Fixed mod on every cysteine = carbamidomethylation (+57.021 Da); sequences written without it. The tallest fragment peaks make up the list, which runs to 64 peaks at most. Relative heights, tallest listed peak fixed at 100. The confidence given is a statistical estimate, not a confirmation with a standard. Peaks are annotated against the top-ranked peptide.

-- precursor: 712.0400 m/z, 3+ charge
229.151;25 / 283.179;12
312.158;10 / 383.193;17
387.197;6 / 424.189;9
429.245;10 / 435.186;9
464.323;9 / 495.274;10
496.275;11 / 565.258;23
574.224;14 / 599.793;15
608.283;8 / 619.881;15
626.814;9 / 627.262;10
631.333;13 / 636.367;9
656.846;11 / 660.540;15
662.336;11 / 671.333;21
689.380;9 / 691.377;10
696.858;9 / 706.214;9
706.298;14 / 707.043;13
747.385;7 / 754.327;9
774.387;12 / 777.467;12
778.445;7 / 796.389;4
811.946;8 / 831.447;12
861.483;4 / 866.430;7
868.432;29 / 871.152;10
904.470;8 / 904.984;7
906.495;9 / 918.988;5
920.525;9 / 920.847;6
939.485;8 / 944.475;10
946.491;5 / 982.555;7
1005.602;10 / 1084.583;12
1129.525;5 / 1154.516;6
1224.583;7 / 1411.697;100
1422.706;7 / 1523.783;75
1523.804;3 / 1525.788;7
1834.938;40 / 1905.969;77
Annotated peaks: y2 (229.151), y10 (1005.602), b8++ (435.186), b10 (1129.525), b10++ (565.258), b14 (1523.783), b16++ (868.432), b17 (1834.938), b18 (1905.969), y5-H2O (496.275), b13-H2O++ (696.858), b18-H2O++ (944.475), internal-PDV (312.158), internal-PDVA (383.193)
Shortlist: {"TMTFHGHGFLPLALPDVAPI": "uncertain"}
Observed mass: 2133.098 Da

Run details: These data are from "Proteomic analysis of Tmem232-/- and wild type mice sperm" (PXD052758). The biological source of the sample is Mus musculus. Sample conditions: material: sperm from caudal epididymis; time: 8 weeks old; multiplexed genotypes: Tmem232 knockout and wild type. Digestion protease: trypsin. These spectra were measured on timsTOF Pro. Charge deconvolution was applied to those fragments whose charge was readable.